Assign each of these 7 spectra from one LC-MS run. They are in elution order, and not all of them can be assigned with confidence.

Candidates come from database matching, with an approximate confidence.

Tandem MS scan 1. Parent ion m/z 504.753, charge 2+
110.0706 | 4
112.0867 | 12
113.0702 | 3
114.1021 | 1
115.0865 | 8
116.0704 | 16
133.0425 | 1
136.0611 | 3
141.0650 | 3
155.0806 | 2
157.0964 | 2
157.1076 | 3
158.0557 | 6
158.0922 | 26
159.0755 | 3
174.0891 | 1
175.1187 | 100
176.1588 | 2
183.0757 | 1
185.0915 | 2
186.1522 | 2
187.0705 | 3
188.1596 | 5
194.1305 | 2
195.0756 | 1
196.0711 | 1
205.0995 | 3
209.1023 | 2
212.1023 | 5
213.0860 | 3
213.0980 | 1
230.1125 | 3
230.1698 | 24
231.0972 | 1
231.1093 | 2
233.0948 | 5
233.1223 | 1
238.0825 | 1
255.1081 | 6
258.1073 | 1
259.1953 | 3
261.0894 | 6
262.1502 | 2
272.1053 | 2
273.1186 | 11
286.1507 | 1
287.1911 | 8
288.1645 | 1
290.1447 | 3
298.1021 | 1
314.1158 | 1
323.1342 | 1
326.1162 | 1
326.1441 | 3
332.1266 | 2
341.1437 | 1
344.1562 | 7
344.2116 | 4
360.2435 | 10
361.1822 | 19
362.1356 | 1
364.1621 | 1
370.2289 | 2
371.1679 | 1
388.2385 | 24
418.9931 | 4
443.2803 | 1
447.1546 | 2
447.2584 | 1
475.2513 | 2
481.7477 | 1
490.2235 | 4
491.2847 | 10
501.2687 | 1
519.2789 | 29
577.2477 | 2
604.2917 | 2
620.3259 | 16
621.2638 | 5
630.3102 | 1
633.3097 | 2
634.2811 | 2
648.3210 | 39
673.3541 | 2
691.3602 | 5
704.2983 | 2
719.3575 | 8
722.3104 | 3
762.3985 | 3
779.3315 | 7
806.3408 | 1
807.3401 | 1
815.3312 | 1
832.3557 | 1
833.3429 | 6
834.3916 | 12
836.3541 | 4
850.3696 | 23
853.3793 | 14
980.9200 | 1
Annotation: y_1 +R = 175.12 | y_2 +D = 290.14 | y_3 +A = 361.18 | y_4 +E = 490.22 | y_5 +M = 621.26 | y_6 +T = 722.31 | b_1 +[TMT6plex]-G = 287.19 | b_2 +T = 388.24 | b_3 +M = 519.28 | b_4 +E = 648.32 | b_5 +A = 719.36 | b_6 +D = 834.39 | y_1-H2O = 157.11 | y_1-NH3 = 158.09 | y_2-NH3 = 273.12 | y_3-NH3 = 344.16 | y_6-H2O = 704.30 | b_2-H2O = 370.23 | b_3-H2O = 501.27 | b_4-H2O = 630.31 | a_1 = 259.20 | a_2 = 360.24 | a_3 = 491.28 | a_4 = 620.33 | a_5 = 691.36 | int. AD-CO = 159.08 | int. AD = 187.07 | int. TM-CO = 205.10 | int. TM = 233.09 | int. ME = 261.09 | int. MEA-H2O = 314.12 | int. MEA = 332.13 | int. TME = 362.14 | int. MEAD = 447.15 | R-NH3 immonium = 112.09 | intact tag = 230.17
Shortlist: {"[TMT6plex]-GTMEADR": "99%"}
Explained intensity: 68%
Order not fixed by the main ion series: none

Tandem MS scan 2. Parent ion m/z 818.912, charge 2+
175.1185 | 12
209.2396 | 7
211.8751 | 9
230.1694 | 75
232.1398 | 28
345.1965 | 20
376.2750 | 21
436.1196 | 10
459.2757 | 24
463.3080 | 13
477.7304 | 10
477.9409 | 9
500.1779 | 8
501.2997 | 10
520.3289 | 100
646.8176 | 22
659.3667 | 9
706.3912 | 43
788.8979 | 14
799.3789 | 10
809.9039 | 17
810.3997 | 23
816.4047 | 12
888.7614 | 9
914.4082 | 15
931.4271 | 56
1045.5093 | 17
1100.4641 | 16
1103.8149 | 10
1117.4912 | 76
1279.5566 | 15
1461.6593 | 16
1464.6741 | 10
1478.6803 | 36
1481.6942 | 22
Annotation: y_1 +K[TMT6plex] = 376.28 | y_2 +S = 463.31 | y_3 +G = 520.33 | y_5 +AD = 706.39 | y_10++ = 646.82 | b_1 +[TMT6plex]-D = 345.20 | b_2 +R = 501.30 | b_5 +GEE = 816.40 | b_6 +D = 931.43 | b_8 +AD = 1117.49 | b_5-NH3 = 799.38 | b_6-NH3 = 914.41 | b_8-NH3 = 1100.46 | prec-H2O++ = 809.90 | prec-NH3++ = 810.40 | intact tag = 230.17
Shortlist: {"[TMT6plex]-DRGEEDADGSK[TMT6plex]": "99%"}
Explained intensity: 66%
Order not fixed by the main ion series: G3-E5, A7-D8

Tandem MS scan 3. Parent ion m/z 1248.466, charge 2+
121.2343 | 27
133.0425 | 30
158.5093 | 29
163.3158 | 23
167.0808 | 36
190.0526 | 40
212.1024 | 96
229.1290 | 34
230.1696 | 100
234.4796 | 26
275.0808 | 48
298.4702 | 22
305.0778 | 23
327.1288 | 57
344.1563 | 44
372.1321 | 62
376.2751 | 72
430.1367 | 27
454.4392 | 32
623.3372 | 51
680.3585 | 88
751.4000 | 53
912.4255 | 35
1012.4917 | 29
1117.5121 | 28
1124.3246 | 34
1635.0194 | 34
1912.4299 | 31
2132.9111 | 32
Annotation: y_1 +K[TMT6plex] = 376.28 | y_3 +SC[Carbamidomethyl] = 623.34 | y_4 +G = 680.36 | y_5 +A = 751.40 | b_1 +[Acetyl]-M[Oxidation] = 190.05 | b_2 +D = 305.08 | int. DPN = 327.13 | int. PNC[Carbamidomethyl] = 372.13 | C(cam) immonium = 133.04 | intact tag = 230.17
Shortlist: {"[Acetyl]-M[Oxidation]DPNC[Carbamidomethyl]SC[Carbamidomethyl]AAGDSC[Carbamidomethyl]TC[Carbamidomethyl]AGSC[Carbamidomethyl]K[TMT6plex]": "90%"}
Explained intensity: 46%
Order not fixed by the main ion series: P3-C15, S18-C19

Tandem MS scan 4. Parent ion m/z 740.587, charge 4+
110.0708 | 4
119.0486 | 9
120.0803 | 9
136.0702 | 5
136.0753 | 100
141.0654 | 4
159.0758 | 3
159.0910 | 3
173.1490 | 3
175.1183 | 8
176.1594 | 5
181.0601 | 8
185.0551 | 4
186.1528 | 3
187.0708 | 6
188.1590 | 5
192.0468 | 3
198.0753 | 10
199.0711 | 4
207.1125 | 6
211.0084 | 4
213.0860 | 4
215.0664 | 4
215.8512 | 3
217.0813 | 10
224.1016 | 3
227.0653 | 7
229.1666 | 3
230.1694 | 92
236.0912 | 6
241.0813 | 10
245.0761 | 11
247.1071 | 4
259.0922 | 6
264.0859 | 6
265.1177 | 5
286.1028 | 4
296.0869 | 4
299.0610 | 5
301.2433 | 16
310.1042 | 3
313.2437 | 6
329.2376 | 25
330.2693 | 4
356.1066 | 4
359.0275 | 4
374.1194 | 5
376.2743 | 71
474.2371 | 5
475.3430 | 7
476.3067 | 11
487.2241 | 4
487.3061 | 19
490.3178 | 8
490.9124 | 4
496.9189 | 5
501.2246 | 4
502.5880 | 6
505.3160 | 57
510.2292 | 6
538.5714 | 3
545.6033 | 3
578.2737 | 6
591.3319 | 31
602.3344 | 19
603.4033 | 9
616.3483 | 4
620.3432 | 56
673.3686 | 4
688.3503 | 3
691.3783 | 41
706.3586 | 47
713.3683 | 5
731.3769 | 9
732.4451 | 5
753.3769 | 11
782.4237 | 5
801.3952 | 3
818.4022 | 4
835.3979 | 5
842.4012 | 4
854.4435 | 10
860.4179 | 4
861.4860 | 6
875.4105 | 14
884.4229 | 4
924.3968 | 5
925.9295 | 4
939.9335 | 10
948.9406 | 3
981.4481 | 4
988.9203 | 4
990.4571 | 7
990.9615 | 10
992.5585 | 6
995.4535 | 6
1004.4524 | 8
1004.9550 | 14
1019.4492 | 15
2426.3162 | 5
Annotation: y_1 +K[TMT6plex] = 376.27 | y_2 +E = 505.32 | y_3 +D = 620.34 | y_4 +A = 691.38 | y_5 +Y = 854.44 | b_1 +[TMT6plex]-V = 329.24 | b_2 +F = 476.31 | b_3 +D = 591.33 | b_4 +D = 706.36 | b_5 +E = 835.40 | b_11++ = 924.40 | b_12++ +E = 988.92 | y_2-H2O = 487.31 | y_3-H2O = 602.33 | y_4-H2O = 673.37 | b_4-H2O = 688.35 | b_7-H3PO4 = 1019.45 | b_9-H3PO4++ = 753.38 | b_11-H3PO4++ = 875.41 | b_12-H3PO4++ = 939.93 | b_13-H3PO4++ = 1004.45 | a_1 = 301.24 | int. AD-CO = 159.08 | int. AD = 187.07 | int. DE-CO = 217.08 | int. DE-H2O = 227.07 | int. EE-H2O = 241.08 | int. DE = 245.08 | int. EE = 259.09 | int. EDE-H2O = 356.11 | int. EDE = 374.12 | int. EK[TMT6plex]E = 616.35 | int. DEK[TMT6plex]E = 731.38 | F immonium = 120.08 | Y immonium = 136.08 | intact tag = 230.17 | b_13-H3PO4++ M+1 = 1004.96
Shortlist: {"[TMT6plex]-VFDDES[Phospho]DEK[TMT6plex]EDEEYADEK[TMT6plex]": "99%"}
Explained intensity: 71%
Order not fixed by the main ion series: S6-D11

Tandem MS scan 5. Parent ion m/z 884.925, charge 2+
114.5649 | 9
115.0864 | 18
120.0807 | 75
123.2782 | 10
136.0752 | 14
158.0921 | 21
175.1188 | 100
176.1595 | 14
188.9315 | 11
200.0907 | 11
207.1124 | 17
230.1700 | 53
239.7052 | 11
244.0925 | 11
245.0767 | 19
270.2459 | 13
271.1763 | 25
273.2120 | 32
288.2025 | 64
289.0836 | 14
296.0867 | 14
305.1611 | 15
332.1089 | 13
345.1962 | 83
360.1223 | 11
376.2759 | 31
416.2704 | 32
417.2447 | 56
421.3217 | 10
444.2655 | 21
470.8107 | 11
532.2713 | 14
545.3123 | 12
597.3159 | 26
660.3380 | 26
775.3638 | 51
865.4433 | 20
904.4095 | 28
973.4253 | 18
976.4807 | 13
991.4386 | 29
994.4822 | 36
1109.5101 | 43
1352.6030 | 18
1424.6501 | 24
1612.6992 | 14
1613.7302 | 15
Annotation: y_1 +R = 175.12 | y_2 +L = 288.20 | y_3 +E = 417.24 | y_4 +D = 532.27 | y_7 +SFV = 865.44 | y_8 +E = 994.48 | y_9 +D = 1109.51 | y_12 +VTD = 1424.65 | b_1 +[TMT6plex]-D = 345.20 | b_2 +V = 444.27 | b_3 +T = 545.31 | b_4 +D = 660.34 | b_5 +D = 775.36 | b_6 +E = 904.41 | b_7 +S = 991.44 | b_10 +FVD = 1352.60 | y_1-NH3 = 158.09 | y_2-NH3 = 271.18 | y_8-H2O = 976.48 | b_7-H2O = 973.43 | a_2 = 416.27 | int. DE = 245.08 | int. TDD = 332.11 | F immonium = 120.08 | intact tag = 230.17
Shortlist: {"[TMT6plex]-DVTDDESFVDELR": "99%"}
Explained intensity: 73%
Order not fixed by the main ion series: F8-V9

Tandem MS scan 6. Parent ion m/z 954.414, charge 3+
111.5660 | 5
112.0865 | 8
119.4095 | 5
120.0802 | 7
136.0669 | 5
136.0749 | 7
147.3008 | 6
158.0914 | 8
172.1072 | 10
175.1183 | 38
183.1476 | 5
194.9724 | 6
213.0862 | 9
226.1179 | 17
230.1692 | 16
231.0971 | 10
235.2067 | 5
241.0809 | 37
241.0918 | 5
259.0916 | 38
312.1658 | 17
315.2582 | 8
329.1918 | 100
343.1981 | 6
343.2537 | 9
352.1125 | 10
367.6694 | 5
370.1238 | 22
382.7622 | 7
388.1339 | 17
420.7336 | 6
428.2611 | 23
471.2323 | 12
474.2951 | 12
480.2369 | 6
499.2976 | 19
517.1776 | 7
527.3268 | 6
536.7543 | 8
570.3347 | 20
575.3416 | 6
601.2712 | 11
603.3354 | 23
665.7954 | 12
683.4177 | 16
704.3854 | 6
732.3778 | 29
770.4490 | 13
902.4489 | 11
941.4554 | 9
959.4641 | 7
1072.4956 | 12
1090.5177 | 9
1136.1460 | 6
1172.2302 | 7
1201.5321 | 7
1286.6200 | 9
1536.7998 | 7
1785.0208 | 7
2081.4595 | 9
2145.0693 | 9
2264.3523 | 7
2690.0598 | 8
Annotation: y_1 +R = 175.12 | y_3 +PG = 329.19 | y_4 +V = 428.26 | y_5 +A = 499.30 | y_6 +A = 570.33 | y_7 +I = 683.42 | y_8 +S = 770.45 | y_12 = 1286.62 | b_1 +[TMT6plex]-I = 343.25 | b_2 +M = 474.30 | b_3 +E = 603.34 | b_4 +E = 732.38 | y_1-NH3 = 158.09 | y_3-NH3 = 312.17 | b_6-H3PO4 = 902.45 | b_7-H3PO4 = 959.46 | b_8-H3PO4 = 1090.52 | a_1 = 315.26 | a_3 = 575.34 | a_4 = 704.39 | int. EE-CO = 231.10 | int. EE-H2O = 241.08 | int. EE = 259.09 | int. SIAA = 343.20 | int. EEE-H2O = 370.12 | int. EEE = 388.13 | int. EEEE = 517.18 | R-NH3 immonium = 112.09 | intact tag = 230.17
Shortlist: {"[TMT6plex]-IMEET[Phospho]SGMEEEEEEESIAAVPGR": "65%", "[TMT6plex]-IMEETS[Phospho]GMEEEEEEESIAAVPGR": "35%"}

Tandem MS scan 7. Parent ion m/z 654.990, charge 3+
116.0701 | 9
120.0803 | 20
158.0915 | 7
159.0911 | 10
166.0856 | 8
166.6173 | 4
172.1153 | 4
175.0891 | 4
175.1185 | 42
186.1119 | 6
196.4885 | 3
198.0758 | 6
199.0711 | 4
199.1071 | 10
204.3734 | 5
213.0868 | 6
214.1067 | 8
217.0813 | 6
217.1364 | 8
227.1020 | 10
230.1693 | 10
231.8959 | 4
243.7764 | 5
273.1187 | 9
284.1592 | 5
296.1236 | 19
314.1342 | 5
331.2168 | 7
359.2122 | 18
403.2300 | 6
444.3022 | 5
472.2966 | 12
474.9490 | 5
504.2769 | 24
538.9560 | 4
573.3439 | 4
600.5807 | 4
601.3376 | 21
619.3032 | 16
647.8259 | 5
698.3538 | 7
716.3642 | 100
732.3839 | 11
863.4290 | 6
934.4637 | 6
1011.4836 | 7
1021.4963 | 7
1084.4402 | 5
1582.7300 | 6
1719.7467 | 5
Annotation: y_1 +R = 175.12 | y_3 +LD = 403.23 | y_4 +T = 504.28 | y_5 +D = 619.30 | y_6 +L = 732.38 | y_7 +M = 863.43 | y_8 +A = 934.46 | y_9 +S = 1021.50 | b_1 +[TMT6plex]-E = 359.21 | b_2 +L = 472.30 | b_3 +E = 601.34 | b_4 +D = 716.36 | y_1-NH3 = 158.09 | y_2-NH3 = 273.12 | b_4-H2O = 698.35 | b_7-H2O = 1011.48 | a_1 = 331.22 | a_2 = 444.30 | a_3 = 573.34 | int. ES-H2O = 199.07 | int. PE-CO = 199.11 | int. DP = 213.09 | int. ES = 217.08 | int. PE = 227.10 | int. PES-H2O = 296.12 | int. PES = 314.13 | intact tag = 230.17
Shortlist: {"[TMT6plex]-ELEDPESAMLDTLDR": "99%"}
Explained intensity: 73%
Order not fixed by the main ion series: P5-E6, L13-D14

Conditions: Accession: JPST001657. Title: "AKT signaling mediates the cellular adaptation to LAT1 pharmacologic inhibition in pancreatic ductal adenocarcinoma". The specimen is from Homo sapiens. The study asks how pancreatic cancer cells adapt to pharmacologic inhibition of the amino acid transporter LAT1. MIA PaCa-2 cells were treated with the LAT1 inhibitor JPH203, and a second experiment combined it with the AKT inhibitor MK-2206. Each experiment is one TMT-multiplexed set: the phosphoproteomics set was enriched by IMAC and run as several fractions, and the combination set was run as two runs. Sample conditions: strain: MIA PaCa-2; material: cells. The peptides result from digestion with trypsin. The spectra were recorded on Q Exactive.